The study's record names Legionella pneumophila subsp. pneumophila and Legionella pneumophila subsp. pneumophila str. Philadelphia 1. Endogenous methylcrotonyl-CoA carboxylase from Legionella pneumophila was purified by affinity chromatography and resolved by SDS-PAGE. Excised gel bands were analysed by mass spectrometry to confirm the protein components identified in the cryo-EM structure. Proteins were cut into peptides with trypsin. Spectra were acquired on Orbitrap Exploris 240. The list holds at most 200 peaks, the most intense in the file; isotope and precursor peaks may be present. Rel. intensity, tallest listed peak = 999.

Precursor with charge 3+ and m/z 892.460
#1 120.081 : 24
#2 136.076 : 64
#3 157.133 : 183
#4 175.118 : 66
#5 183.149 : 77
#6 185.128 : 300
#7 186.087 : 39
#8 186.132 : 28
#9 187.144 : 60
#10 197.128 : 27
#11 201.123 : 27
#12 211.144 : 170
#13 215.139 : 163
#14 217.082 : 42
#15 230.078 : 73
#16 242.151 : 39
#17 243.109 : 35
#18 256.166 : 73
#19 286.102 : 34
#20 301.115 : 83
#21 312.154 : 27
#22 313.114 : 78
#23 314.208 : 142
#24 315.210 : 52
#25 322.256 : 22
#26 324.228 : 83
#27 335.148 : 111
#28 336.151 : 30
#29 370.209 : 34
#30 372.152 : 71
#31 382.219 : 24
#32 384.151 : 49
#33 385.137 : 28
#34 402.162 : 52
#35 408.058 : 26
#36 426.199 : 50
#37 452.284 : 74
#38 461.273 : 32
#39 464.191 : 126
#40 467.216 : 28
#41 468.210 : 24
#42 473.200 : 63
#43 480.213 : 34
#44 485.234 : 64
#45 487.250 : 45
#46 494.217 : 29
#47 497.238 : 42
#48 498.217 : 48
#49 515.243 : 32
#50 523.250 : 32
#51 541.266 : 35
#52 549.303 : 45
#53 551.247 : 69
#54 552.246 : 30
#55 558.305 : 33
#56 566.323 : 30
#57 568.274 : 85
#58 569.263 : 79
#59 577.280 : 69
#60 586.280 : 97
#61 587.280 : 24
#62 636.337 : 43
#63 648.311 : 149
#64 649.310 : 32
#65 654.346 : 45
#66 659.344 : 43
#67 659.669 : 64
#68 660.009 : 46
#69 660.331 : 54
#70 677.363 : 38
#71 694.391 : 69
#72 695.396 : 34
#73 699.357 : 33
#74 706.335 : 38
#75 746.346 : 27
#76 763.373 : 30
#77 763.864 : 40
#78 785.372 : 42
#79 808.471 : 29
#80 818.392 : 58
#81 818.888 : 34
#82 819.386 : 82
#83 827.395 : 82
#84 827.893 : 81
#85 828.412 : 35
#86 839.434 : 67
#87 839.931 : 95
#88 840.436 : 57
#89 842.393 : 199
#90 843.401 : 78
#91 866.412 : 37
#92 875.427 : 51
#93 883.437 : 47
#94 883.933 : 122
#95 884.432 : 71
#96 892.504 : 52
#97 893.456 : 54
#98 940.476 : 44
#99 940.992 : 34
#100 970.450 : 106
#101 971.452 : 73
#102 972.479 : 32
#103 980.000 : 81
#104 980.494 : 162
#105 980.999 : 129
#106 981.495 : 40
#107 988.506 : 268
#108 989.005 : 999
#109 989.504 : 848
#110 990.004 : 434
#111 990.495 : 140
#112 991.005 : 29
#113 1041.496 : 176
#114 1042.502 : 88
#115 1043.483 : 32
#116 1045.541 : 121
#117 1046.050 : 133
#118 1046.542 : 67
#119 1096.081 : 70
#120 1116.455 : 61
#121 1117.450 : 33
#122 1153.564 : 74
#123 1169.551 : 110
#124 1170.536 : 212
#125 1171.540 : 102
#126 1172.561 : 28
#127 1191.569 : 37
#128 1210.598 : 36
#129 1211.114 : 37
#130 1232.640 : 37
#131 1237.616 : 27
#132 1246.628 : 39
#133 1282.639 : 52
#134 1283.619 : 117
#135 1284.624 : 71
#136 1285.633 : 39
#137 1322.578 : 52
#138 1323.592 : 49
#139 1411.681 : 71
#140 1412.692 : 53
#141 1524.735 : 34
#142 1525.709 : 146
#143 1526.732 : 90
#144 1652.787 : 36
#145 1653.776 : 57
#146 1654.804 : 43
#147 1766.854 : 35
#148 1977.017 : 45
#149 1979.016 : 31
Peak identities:
175.12,y1 +R
335.15,y2 +C[Carbamidomethyl]
464.19,y3 +E
577.28,y4 +I
648.31,y5 +A
785.37,y6 +H
842.39,y7 +G
1170.54,y10 +QAE
1283.62,y11 +I
1411.68,y12 +Q
706.34,y12^2
1525.71,y13 +N
763.37,y13^2
1653.78,y14 +Q
827.40,y14^2
1766.85,y15 +L
883.93,y15^2
940.48,y16^2 +L
1977.02,y17 +P
989.01,y17^2
1045.54,y18^2 +L
1096.08,y19^2 +T
242.15,b3 +VAA
485.23,b5 +NE
586.28,b6 +T
699.36,b7 +L
818.39,y14-H2O^2
875.43,y15-NH3^2
980.00,y17-H2O^2
980.49,y17-NH3^2
467.22,b5-H2O
468.21,b5-NH3
568.27,b6-H2O
569.26,b6-NH3
157.13,int AI-CO
183.15,int LP-CO
185.13,int AI
186.09,int AN
187.14,int TL-CO
197.13,int TL-H2O
211.14,int LP
215.14,int TL
243.11,int QN
324.23,int LPL
370.21,int QIQ
452.28,int PLLQ
694.39,int PLLQNQ
186.13,int AI isotope
336.15,y2 isotope
587.28,b6 isotope
649.31,y5 isotope
695.40,int PLLQNQ isotope
818.89,y14-H2O^2 isotope
827.89,y14^2 isotope
843.40,y7 isotope
884.43,y15^2 isotope
981.00,y17-NH3^2 isotope
981.50,y17-NH3^2 2nd isotope
989.50,y17^2 isotope
990.00,y17^2 2nd isotope
1046.05,y18^2 isotope
1171.54,y10 isotope
1284.62,y11 isotope
1285.63,y11 2nd isotope
1412.69,y12 isotope
First choice: VAANETLPLLQNQIQAEGHAIEC[Carbamidomethyl]R
ID confidence: 99%
Modifications: carbamidomethylation on C23
Formula: C113H187N35O38S
Matched intensity: 62%
Bond coverage: 18 of 23
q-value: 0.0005
Order taken from the database: V1-A3, N4-E5, Q15-E17